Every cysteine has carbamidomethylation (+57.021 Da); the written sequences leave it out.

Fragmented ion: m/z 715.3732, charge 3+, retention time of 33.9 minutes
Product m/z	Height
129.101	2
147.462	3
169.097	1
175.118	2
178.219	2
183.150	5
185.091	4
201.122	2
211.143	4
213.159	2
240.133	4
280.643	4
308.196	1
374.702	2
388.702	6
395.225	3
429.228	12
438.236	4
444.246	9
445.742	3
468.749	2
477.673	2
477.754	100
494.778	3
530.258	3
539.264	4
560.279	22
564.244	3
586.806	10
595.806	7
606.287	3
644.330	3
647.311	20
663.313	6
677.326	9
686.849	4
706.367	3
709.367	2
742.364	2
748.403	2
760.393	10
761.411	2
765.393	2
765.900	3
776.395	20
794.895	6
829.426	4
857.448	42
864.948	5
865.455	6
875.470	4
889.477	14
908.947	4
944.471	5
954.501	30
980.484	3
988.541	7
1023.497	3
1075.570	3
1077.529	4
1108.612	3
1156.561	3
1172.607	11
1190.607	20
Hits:
1. LPEEHAVLVSDPPLSPSSNR [99%]
Mods: none
Formula: C93H150N26O32
Precursor error: +3.2 ppm
Explained intensity: 78%
Peptide ends: one end was not made by the enzyme
Order not shown by the fragments: L1-P2, E3-H5, P16-N19
Interpreted peaks: 175.12 is y1, 183.15 is a2, 185.09 is int(SP), 201.12 is int(LS), 211.14 is b2, 213.16 is int(VL), 280.64 is y5^2+, 308.20 is int(PPL), 388.70 is b7^2+, 395.23 is int(PPLS), 429.23 is y8^2+, 468.75 is y9-18^2+, 477.75 is y9^2+, 494.78 is b9^2+, 560.28 is y5, 564.24 is int(PEEHA), 586.81 is b11-18^2+, 595.81 is b11^2+, 606.29 is b5, 644.33 is b12^2+, 647.31 is y6, 663.31 is int(PEEHAV), 677.33 is b6, 709.37 is prec-18^3+, 748.40 is a7, 760.39 is y7, 776.40 is b7, 857.45 is y8, 889.48 is b8, 954.50 is y9, 988.54 is b9, 1075.57 is b10, 1156.56 is y11, 1190.61 is b11

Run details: Sample conditions: run type: standard; material: synthetic tryptic peptide pool. Fragmentation was carried out by HCD, with Orbitrap Fusion ETD as the instrument. Origin: chemical peptide synthesis.